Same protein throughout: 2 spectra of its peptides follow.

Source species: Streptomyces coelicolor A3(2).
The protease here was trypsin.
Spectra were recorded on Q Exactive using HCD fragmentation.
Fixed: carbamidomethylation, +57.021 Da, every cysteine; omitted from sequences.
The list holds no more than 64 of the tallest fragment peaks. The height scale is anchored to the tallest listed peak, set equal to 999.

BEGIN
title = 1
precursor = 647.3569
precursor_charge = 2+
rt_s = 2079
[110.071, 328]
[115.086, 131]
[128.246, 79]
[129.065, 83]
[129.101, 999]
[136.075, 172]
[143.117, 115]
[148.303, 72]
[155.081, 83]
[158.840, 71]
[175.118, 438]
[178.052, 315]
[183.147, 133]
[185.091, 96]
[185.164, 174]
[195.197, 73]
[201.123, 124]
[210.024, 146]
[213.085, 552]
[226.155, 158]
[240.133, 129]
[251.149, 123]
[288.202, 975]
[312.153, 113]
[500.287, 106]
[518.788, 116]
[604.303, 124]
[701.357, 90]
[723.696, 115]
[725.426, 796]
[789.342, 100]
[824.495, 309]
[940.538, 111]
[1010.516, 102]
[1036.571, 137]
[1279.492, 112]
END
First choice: ASVPDVPKPDLR
Confidence: very strong
Ions assigned: {"y1": 175.12, "y2": 288.20, "y6": 725.43, "y7": 824.50, "y9": 1036.57, "y9 2+": 518.79, "b3-H2O": 240.13, "int VPD": 312.15}

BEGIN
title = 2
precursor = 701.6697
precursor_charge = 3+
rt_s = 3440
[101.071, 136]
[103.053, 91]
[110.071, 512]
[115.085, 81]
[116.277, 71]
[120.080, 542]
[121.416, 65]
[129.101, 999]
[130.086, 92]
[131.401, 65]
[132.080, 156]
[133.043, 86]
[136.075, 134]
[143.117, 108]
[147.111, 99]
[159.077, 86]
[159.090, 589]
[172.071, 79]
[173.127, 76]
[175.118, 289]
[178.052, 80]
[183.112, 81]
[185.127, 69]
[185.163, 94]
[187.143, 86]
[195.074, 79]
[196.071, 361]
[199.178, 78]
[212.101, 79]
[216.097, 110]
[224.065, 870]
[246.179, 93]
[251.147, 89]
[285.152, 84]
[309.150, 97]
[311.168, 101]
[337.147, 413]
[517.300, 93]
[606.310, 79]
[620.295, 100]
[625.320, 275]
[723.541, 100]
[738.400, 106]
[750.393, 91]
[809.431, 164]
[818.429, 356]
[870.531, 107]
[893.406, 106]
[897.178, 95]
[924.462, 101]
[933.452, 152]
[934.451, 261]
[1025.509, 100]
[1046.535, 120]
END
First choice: SGKEAFCLANTDAIDYTVK
Confidence: very strong
Ions assigned: {"y1": 147.11, "y2": 246.18, "y5": 625.32, "y6": 738.40, "y7": 809.43, "y8": 924.46, "y9": 1025.51, "b6": 620.30, "b8": 893.41, "y1-H2O": 129.10, "y1-NH3": 130.09, "imm(F)": 120.08, "imm(C(cam))": 133.04, "imm(Y)": 136.08}

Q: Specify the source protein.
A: Secreted protein (SCO7657, Q9F3N0).

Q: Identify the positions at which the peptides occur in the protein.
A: ASVPDVPKPDLR (351-362), SGKEAFCLANTDAIDYTVK (465-483).

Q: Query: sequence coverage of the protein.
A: The protein has 585 residues and they cover 31 of them (5%).